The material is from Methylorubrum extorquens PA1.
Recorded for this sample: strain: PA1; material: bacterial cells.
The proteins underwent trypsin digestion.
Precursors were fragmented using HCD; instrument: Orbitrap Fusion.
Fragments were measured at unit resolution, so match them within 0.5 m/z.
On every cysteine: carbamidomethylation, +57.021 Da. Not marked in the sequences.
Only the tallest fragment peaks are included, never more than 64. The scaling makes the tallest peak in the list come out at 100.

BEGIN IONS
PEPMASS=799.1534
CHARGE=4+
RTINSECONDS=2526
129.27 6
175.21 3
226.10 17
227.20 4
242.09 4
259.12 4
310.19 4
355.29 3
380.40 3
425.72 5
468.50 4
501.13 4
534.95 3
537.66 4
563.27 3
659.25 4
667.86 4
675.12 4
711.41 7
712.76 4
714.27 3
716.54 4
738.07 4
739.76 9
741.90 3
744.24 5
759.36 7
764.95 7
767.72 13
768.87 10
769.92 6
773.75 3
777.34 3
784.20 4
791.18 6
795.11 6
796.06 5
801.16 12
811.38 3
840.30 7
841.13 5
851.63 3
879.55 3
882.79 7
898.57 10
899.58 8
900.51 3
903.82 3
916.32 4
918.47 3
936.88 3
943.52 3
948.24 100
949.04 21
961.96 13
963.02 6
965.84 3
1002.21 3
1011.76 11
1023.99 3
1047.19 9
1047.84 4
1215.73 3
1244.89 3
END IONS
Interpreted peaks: [(175.21, "y1"), (714.27, "y6"), (811.38, "y7"), (961.96, "y17++"), (226.10, "b3"), (259.12, "y2-NH3")]
Plausible peptides: {"GAPKPVASCAYAVKDCRPGPNGEPPEVLTR": "90%"}
Mods: only the fixed ones; Calculated monoisotopic mass: 3192.5808 Da; Explained intensity: 10%; Bonds covered: 5 of 29; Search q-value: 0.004; Neutral mass: 3192.584 Da; Order not shown by the fragments: G1-P3, K4-V13, K14-E23, P25-T29